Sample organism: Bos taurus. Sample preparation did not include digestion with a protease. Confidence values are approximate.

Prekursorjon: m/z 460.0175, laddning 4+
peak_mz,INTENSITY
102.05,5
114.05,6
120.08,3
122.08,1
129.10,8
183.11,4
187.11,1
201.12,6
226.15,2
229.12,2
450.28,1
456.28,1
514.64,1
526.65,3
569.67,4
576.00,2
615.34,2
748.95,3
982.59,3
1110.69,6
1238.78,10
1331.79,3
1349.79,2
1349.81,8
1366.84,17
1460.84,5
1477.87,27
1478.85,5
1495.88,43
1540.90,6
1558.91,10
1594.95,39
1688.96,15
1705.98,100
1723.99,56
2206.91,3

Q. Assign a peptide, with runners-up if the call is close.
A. (+42.01)-AEVEQKKKRTFRKF (almost certain)

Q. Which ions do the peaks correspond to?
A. y_13-H2O at 1705.98; y_13 at 1723.99; y_11 at 1495.88; y_12 at 1594.95; y_11-H2O at 1477.87; y_10 at 1366.84; y_9 at 1238.78; y_10-NH3 at 1349.81; int(EV-CO) at 201.12; y_8 at 1110.69; b_1 at 114.05; imm(E) at 102.05; y_11-NH3 at 1478.85; y_7 at 982.59; imm(F) at 120.08; int(EV) at 229.12; y_3 at 450.28; y_10+++ at 456.28

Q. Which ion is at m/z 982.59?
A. The ion at m/z 982.59 is y_7, corresponding to the last 7 residues (KRTFRKF), charge 1+.

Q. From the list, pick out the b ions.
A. b1.